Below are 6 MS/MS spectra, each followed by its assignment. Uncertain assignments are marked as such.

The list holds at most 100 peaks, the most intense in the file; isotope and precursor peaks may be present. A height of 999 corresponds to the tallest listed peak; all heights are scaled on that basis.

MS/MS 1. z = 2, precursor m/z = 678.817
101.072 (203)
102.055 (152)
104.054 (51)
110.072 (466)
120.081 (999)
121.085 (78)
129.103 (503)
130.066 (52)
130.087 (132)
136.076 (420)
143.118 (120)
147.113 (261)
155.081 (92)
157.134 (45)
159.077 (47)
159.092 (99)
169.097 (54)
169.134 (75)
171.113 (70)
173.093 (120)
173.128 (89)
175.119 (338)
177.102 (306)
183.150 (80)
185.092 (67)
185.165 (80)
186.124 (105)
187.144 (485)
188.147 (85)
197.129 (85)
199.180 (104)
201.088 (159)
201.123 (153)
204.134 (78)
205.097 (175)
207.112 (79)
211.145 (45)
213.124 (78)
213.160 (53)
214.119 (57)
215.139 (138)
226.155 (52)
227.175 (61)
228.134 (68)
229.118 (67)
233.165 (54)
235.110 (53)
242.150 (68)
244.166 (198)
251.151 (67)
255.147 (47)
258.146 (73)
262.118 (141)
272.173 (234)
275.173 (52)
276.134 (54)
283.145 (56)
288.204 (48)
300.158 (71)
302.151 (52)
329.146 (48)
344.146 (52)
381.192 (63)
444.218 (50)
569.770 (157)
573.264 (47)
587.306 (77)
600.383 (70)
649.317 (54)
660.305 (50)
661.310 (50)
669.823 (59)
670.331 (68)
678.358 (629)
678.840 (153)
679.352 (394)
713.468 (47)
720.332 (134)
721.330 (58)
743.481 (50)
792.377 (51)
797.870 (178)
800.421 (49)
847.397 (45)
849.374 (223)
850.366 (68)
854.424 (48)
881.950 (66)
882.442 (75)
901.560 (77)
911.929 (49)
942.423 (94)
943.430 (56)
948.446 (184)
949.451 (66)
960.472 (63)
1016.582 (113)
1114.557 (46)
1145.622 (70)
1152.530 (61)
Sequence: GFGFVEFED(cam)PR
Est. probability: 60%
Other contenders: GFGFVEFE(cam)DPR, 10%
Fragment annotation for the leading candidate:
m/z 120.081: imm. F
m/z 175.119: y1
m/z 177.102: a2
m/z 272.173: y2
m/z 849.374: y6
m/z 948.446: y7
m/z 205.097: b2
m/z 102.055: imm. E
m/z 262.118: b3
m/z 720.332: y5
m/z 121.085: imm. F M+1
m/z 949.451: y7 M+1
m/z 1152.530: y9
m/z 721.330: y5 M+1
m/z 444.218: y3
m/z 573.264: y4
m/z 255.147: y2-NH3

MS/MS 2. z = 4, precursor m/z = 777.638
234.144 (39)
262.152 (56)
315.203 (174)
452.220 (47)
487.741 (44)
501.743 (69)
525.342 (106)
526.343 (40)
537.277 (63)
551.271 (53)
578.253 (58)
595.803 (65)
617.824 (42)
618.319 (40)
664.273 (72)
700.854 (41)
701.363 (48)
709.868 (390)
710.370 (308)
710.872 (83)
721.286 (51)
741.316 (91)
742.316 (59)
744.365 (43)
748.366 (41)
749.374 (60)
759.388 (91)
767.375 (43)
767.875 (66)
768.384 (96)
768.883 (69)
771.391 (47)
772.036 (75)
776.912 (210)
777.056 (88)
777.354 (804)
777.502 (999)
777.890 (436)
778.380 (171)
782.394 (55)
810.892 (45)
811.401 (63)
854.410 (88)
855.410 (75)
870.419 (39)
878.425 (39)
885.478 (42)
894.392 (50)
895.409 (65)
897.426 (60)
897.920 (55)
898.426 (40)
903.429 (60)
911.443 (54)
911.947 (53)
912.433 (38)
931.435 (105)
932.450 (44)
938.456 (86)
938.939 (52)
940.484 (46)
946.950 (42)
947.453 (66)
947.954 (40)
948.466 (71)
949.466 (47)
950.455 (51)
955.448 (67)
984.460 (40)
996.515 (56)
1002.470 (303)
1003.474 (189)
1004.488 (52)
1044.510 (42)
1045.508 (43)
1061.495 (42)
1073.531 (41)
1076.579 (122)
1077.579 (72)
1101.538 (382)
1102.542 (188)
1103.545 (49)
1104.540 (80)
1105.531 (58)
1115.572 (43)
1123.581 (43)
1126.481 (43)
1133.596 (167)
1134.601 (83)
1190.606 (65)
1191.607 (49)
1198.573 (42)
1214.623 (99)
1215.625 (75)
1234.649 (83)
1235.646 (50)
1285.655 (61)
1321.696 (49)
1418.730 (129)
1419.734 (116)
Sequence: FEYSHGPIAVLANSSDPSTGPESTHPLPAK selected as M+1
Est. probability: 85%
Fragment annotation:
m/z 709.868: y14(2+)
m/z 1101.538: b10
m/z 710.370: y14(2+) M+1
m/z 1002.470: b9
m/z 1003.474: b9 M+1
m/z 1102.542: b10 M+1
m/z 315.203: y3
m/z 1133.596: y11
m/z 1418.730: y14
m/z 1076.579: y10
m/z 1419.734: y14 M+1
m/z 525.342: y5
m/z 931.435: b8
m/z 1214.623: b11
m/z 768.384: y15(2+) M+2
m/z 854.410: y17(2+)
m/z 938.456: y19-NH3(2+)
m/z 1234.649: y12
m/z 710.872: y14(2+) M+2
m/z 1134.601: y11 M+1
m/z 1215.625: b11 M+1
m/z 664.273: b5
m/z 1077.579: y10 M+1
m/z 768.883: y15(2+) M+3
m/z 501.743: b9(2+)
m/z 767.875: y15(2+) M+1
m/z 947.453: y19(2+) M+1
m/z 1285.655: b12
m/z 911.443: y18(2+)
m/z 911.947: y18(2+) M+1
m/z 551.271: b10(2+)
m/z 721.286: b6
m/z 1235.646: y12 M+1
m/z 1321.696: y13
m/z 1103.545: b10 M+2
m/z 701.363: y14-NH3(2+)
m/z 810.892: y16(2+)
m/z 767.375: y15(2+)
m/z 1115.572: y11-H2O
m/z 946.950: y19(2+)
m/z 1044.510: y21-NH3(2+)
m/z 617.824: y12(2+)
m/z 700.854: y14-H2O(2+)
m/z 526.343: y5 M+1
m/z 947.954: y19(2+) M+2
m/z 984.460: b9-H2O

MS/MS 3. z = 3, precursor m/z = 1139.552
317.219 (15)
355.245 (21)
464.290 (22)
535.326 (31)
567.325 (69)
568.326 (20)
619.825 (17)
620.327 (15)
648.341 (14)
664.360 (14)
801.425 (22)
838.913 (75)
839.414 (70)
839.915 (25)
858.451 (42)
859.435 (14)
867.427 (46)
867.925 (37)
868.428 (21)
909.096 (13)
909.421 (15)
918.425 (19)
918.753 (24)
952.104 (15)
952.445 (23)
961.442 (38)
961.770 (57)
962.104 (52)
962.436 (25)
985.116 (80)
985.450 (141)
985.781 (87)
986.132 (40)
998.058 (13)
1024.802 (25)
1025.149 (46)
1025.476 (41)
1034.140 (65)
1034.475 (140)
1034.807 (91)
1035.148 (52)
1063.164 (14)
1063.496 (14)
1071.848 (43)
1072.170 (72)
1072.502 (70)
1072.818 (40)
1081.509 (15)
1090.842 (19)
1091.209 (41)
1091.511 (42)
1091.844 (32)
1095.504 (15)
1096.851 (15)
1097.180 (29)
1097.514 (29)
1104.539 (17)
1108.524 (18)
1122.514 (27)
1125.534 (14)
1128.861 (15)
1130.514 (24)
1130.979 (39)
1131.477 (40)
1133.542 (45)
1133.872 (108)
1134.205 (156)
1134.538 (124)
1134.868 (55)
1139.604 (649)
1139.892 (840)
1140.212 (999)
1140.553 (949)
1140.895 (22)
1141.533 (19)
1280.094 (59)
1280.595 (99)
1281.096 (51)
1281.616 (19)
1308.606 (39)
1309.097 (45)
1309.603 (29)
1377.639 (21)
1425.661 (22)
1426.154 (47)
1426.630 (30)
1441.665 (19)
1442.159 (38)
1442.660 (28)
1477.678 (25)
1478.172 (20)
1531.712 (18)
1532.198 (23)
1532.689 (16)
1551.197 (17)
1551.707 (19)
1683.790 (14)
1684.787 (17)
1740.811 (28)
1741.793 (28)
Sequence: VVRPDSELGERPPEDNQSFQYDH(cam)EAFLGK
Est. probability: 25%
Other contenders: VVRPDSELGERPPEDNQSFQYD(cam)HEAFLGK, 5%
Fragment annotation for the leading candidate:
m/z 1134.205: parent-NH3(3+) M+1
m/z 1134.538: parent-NH3(3+) M+2
m/z 1133.872: parent-NH3(3+)
m/z 1280.595: b22(2+) M+1
m/z 838.913: b15(2+)
m/z 839.414: b15(2+) M+1
m/z 567.325: b5
m/z 1280.094: b22(2+)
m/z 1134.868: parent-NH3(3+) M+3
m/z 1281.096: b22(2+) M+2
m/z 1426.154: y24(2+) M+1
m/z 1309.097: y22-H2O(2+) M+1
m/z 1133.542: parent-H2O(3+)
m/z 858.451: y7
m/z 1308.606: y22-H2O(2+)
m/z 1442.159: b24(2+) M+1
m/z 535.326: y5
m/z 1309.603: y22-H2O(2+) M+2
m/z 1740.811: y14
m/z 1442.660: b24(2+) M+2
m/z 839.915: b15(2+) M+2
m/z 464.290: y4
m/z 1425.661: y24(2+)
m/z 355.245: b3
m/z 568.326: b5 M+1
m/z 1441.665: b24(2+)
m/z 1531.712: y26(2+)
m/z 619.825: b11(2+)
m/z 317.219: y3
m/z 620.327: b11(2+) M+1
m/z 664.360: y6

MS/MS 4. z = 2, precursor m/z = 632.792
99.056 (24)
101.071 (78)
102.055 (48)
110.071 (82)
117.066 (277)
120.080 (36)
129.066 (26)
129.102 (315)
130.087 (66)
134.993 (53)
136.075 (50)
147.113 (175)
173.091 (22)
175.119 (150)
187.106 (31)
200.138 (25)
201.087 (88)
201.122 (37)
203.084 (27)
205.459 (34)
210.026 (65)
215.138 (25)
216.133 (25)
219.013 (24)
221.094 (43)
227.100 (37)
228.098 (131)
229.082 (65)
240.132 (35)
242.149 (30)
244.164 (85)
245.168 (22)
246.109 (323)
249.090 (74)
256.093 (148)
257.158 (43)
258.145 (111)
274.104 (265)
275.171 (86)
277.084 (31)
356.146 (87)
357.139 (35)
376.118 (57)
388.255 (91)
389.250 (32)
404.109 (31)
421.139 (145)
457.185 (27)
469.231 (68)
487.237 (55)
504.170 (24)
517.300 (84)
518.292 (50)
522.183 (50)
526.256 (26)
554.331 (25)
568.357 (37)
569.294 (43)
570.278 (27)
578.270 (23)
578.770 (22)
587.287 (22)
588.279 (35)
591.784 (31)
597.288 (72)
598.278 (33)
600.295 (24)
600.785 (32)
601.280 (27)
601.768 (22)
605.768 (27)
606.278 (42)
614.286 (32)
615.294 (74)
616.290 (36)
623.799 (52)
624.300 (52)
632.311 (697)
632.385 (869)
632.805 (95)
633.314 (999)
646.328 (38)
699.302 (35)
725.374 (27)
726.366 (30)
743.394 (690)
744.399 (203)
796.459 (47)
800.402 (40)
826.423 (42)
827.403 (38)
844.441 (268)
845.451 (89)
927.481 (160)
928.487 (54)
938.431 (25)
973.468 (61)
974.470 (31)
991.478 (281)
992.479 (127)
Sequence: SE(cam)M(ox)TPEELQK
Est. probability: 40%
Other contenders: (cam)-SEM(ox)TPEELQK, 30%
Fragment annotation for the leading candidate:
m/z 743.394: y6
m/z 246.109: a2
m/z 129.102: y1-H2O
m/z 991.478: y8
m/z 844.441: y7
m/z 274.104: b2
m/z 744.399: y6 M+1
m/z 147.113: y1
m/z 927.481: y8-CH4SO
m/z 256.093: b2-H2O
m/z 421.139: b3
m/z 992.479: y8 M+1
m/z 258.145: y2-NH3
m/z 388.255: y3
m/z 845.451: y7 M+1
m/z 356.146: internal-PEE
m/z 275.171: y2
m/z 517.300: y4
m/z 101.071: imm. Q
m/z 249.090: internal-M(ox)T
m/z 597.288: internal-PEELQ
m/z 469.231: internal-PEEL
m/z 130.087: y1-NH3
m/z 973.468: y8-H2O
m/z 487.237: y8-H2O(2+)
m/z 928.487: y8-CH4SO M+1
m/z 522.183: b4
m/z 102.055: imm. E
m/z 221.094: internal-M(ox)T-CO
m/z 257.158: y2-H2O
m/z 826.423: y7-H2O
m/z 357.139: b3-CH4SO
m/z 974.470: y8-H2O M+1
m/z 242.149: internal-LQ
m/z 726.366: y6-NH3

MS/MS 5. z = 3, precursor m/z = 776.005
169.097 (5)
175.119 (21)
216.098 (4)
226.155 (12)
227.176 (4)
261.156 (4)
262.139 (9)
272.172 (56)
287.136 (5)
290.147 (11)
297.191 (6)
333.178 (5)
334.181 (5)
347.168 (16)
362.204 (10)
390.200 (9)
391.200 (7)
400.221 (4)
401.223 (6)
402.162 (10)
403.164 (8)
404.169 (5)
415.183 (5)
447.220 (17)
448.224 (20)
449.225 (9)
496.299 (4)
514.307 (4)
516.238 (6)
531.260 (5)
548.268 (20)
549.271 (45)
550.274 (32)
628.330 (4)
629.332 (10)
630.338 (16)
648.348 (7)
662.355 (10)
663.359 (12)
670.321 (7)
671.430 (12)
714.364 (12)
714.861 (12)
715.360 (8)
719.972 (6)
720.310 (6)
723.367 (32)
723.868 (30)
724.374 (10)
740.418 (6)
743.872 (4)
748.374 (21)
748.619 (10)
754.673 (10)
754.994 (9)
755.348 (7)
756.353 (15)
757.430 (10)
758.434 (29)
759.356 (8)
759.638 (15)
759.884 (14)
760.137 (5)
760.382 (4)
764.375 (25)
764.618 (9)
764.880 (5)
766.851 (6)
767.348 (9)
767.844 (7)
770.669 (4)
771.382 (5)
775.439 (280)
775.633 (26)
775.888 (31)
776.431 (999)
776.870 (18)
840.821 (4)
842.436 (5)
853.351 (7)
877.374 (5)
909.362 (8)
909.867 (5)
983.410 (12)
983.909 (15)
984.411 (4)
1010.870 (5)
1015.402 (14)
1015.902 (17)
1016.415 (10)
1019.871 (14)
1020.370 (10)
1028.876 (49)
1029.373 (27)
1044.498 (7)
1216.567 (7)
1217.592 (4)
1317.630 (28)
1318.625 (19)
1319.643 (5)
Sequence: APKPDGPGGGPGGSH(cam)M(ox)GGNYGDDR
Est. probability: 30%
Fragment annotation:
m/z 549.271: b6-NH3
m/z 550.274: b6-NH3 M+1
m/z 175.119: y1
m/z 1015.902: y21(2+) M+1
m/z 983.909: y21-CH4SO(2+) M+1
m/z 1015.402: y21(2+)
m/z 663.359: b7
m/z 983.410: y21-CH4SO(2+)
m/z 290.147: y2
m/z 754.673: parent-CH4SO(3+)
m/z 909.362: y19(2+)
m/z 853.351: y8
m/z 297.191: b3
m/z 719.972: y22(3+)
m/z 720.310: y22(3+) M+1
m/z 877.374: y19-CH4SO(2+)
m/z 169.097: b2
m/z 909.867: y19(2+) M+1
m/z 984.411: y21-CH4SO(2+) M+2

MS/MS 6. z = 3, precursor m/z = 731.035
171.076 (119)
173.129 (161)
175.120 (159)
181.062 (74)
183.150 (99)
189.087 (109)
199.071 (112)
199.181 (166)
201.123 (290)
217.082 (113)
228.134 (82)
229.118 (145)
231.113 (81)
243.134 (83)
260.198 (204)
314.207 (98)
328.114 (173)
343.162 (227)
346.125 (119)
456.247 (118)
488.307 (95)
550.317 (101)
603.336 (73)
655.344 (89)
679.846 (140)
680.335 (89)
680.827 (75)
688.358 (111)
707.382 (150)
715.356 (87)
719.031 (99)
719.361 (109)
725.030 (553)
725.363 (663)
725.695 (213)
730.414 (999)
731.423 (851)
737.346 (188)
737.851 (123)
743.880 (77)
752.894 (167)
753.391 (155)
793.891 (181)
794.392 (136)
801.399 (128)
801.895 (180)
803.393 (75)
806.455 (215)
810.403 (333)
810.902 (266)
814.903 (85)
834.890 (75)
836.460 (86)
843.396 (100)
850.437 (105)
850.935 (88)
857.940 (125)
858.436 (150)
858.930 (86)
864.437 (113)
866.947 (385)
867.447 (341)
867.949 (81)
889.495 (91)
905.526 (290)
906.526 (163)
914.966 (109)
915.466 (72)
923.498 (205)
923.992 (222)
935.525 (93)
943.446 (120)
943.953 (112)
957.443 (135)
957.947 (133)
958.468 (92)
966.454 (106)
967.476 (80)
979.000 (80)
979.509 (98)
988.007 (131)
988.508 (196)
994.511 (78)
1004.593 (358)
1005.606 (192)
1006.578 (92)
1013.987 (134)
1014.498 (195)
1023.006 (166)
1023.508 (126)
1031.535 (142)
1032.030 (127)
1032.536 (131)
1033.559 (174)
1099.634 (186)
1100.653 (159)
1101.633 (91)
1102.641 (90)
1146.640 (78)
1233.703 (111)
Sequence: ESEIIDFFLGASLKDEVLK + a calcium ion in place of two protons (+37.947 Da) (site open)
Est. probability: 90%
Fragment annotation:
m/z 725.363: parent-H2O(3+) M+1
m/z 725.030: parent-H2O(3+)
m/z 866.947: y15(2+)
m/z 867.447: y15(2+) M+1
m/z 810.403: y14(2+)
m/z 810.902: y14(2+) M+1
m/z 923.992: y16(2+) M+1
m/z 725.695: parent-H2O(3+) M+2
m/z 923.498: y16(2+)
m/z 260.198: y2
m/z 988.508: y17(2+) M+1
m/z 1014.498: b18-NH3(2+)
m/z 801.895: y14-NH3(2+)
m/z 328.114: b3-H2O
m/z 1023.006: b18(2+)
m/z 858.436: y15-NH3(2+)
m/z 1031.535: y18(2+)
m/z 957.443: b17-H2O(2+)
m/z 1013.987: b18-H2O(2+)
m/z 957.947: b17-H2O(2+) M+1
m/z 988.007: y17(2+)
m/z 1032.536: y18(2+) M+2
m/z 801.399: y14-H2O(2+)
m/z 1032.030: y18(2+) M+1
m/z 1023.508: b18(2+) M+1
m/z 857.940: y15-H2O(2+)
m/z 346.125: b3
m/z 217.082: b2
m/z 199.071: b2-H2O
m/z 914.966: y16-NH3(2+)
m/z 189.087: a2
m/z 966.454: b17(2+)
m/z 843.396: b15-H2O(2+)
m/z 979.509: y17-H2O(2+) M+1
m/z 488.307: y4
m/z 867.949: y15(2+) M+2
m/z 979.000: y17-H2O(2+)
m/z 603.336: y5
m/z 915.466: y16-NH3(2+) M+1

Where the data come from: Source species: Homo sapiens. Protease: trypsin. Recorded with HCD fragmentation (instrument: Q Exactive HF).